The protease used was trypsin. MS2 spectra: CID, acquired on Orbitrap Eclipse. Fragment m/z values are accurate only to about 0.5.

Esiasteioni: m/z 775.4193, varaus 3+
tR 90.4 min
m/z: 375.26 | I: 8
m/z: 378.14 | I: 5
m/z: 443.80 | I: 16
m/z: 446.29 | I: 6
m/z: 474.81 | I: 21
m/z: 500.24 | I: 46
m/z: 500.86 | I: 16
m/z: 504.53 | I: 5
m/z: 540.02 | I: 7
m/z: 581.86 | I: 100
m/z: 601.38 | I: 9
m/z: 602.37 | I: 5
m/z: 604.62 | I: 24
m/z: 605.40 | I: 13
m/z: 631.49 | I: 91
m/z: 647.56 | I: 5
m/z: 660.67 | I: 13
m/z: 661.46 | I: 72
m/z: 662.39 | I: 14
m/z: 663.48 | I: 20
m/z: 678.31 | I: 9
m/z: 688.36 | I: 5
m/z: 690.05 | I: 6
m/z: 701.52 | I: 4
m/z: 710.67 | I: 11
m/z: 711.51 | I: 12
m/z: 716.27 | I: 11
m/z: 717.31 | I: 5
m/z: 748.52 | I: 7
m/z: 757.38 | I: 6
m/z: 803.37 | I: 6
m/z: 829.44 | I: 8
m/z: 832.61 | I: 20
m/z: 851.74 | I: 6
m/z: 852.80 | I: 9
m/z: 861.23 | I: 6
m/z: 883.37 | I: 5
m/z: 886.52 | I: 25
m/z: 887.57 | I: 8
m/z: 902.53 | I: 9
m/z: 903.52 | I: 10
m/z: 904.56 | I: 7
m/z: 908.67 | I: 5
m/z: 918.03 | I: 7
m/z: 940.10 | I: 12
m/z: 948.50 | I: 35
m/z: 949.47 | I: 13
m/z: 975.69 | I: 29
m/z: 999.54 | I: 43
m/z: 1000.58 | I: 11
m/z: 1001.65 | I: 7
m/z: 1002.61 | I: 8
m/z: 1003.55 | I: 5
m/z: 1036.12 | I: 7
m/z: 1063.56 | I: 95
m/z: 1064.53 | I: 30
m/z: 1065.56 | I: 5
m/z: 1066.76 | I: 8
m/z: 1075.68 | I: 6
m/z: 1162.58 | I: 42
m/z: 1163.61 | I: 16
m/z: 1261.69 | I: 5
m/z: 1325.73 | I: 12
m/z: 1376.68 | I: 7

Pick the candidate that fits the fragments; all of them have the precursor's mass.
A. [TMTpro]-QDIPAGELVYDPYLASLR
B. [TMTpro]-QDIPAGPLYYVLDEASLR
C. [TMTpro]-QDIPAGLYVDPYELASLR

The answer is [TMTpro]-QDIPAGLYVDPYELASLR, option C. Matched ions (b and y): 7 for A, 11 for B and 19 for C.

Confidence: 99%
Interpreted peaks:
  375.26 y3
  443.80 b6^2+
  446.29 y4
  474.81 y8^2+
  500.24 b7^2+
  581.86 y10^2+
  631.49 b9^2+
  661.46 b3
  662.39 b3 M+1
  663.48 y11^2+
  688.36 y6
  748.52 y13^2+
  829.44 b5
  832.61 y15^2+
  883.37 b13^2+
  886.52 b6
  887.57 b6 M+1
  940.10 b14^2+
  948.50 y8
  949.47 y8 M+1
  975.69 b15^2+
  999.54 b7
  1000.58 b7 M+1
  1063.56 y9
  1064.53 y9 M+1
  1066.76 b17-18^2+
  1075.68 b17^2+
  1162.58 y10
  1163.61 y10 M+1
  1261.69 b9
  1325.73 y11
  1376.68 b10